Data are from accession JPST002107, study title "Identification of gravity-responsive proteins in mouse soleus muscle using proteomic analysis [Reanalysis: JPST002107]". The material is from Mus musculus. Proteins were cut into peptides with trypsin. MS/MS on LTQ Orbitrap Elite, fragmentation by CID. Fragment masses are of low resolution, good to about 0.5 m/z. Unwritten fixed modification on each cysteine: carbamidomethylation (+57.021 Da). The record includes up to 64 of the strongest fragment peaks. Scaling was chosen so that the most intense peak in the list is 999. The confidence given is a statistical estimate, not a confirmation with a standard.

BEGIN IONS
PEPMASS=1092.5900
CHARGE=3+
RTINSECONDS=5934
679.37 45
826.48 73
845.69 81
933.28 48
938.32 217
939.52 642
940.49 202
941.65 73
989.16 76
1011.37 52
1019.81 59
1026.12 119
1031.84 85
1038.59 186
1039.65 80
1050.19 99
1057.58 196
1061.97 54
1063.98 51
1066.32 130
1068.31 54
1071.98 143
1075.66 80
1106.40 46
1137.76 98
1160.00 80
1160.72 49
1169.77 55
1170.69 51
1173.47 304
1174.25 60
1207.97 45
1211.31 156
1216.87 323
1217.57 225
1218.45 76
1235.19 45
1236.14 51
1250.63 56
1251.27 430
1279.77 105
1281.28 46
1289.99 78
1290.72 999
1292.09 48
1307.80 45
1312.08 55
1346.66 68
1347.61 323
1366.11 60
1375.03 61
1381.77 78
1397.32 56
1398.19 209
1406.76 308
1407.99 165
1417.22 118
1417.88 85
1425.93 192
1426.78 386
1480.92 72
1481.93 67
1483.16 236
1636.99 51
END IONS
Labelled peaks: y8+ (939.52) | y9+ +V (1038.59) | y10+ +V (1137.76) | y12+ +DE (1381.77) | y13+ +V (1480.92) | y15+ +GV (1636.99) | y18++ +LKV (989.16) | y22++ (1173.47) | y23++ +S (1216.87) | y26++ +TLF (1397.32) | y27++ +G (1425.93) | b24++ (1217.57) | b7-H2O+ (679.37) | b8-H2O+ (826.48) | y8+ isotope (940.49) | y9+ isotope (1039.65) | y13+ isotope (1481.93)
Peptide candidates: {"ALQLGTLFSPAEALKVGVVDEVVPEDQVHSK": 0.99}
Calculated mass: 3274.7449 Da
Mass error: +1.0 ppm
Share of listed intensity explained: 31%
Backbone bonds with an ion: 12 of 30
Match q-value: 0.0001
Source protein: Enoyl-CoA delta isomerase 1, mitochondrial (Eci1, P42125)
Organism: Mus musculus
Observed mass: 3274.748 Da